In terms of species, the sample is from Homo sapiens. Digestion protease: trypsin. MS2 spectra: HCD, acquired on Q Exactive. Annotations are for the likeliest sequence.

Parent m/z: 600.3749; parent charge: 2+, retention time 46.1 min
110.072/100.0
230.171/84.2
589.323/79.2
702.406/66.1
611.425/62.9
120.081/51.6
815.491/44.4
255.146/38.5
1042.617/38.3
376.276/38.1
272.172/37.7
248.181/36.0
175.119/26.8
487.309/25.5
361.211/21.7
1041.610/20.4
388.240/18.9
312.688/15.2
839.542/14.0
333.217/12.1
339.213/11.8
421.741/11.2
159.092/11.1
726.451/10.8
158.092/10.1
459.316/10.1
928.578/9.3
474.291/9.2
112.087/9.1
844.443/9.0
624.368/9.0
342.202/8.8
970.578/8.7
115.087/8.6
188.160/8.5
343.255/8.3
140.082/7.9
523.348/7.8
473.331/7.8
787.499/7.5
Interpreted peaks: 175.119 is y1 | 272.172 is y2 | 611.425 is y5 | 726.451 is y6 | 839.542 is y7 | 361.211 is b1 | 474.291 is b2 | 589.323 is b3 | 702.406 is b4 | 815.491 is b5 | 928.578 is b6 | 158.092 is y1-17 | 255.146 is y2-17 | 333.217 is a1 | 787.499 is a5 | 342.202 is int. IDL | 112.087 is immonium R-17 | 230.171 is intact tag
Possible peptides: {"[TMT6plex]-MIDLIIPR": "99%"}
Modified residues: a TMT 6/10/11-plex tag on the N-terminus; Molecular formula: C52[13C]4H99N12[15N]O13S; Monoisotopic mass: 1198.7311 Da; Matched intensity: 54%; From protein: Delta-1-pyrroline-5-carboxylate synthase (ALDH18A1, P54886); Protein positions: 551-558; Taxon: Homo sapiens; Residues whose order the peaks leave open: none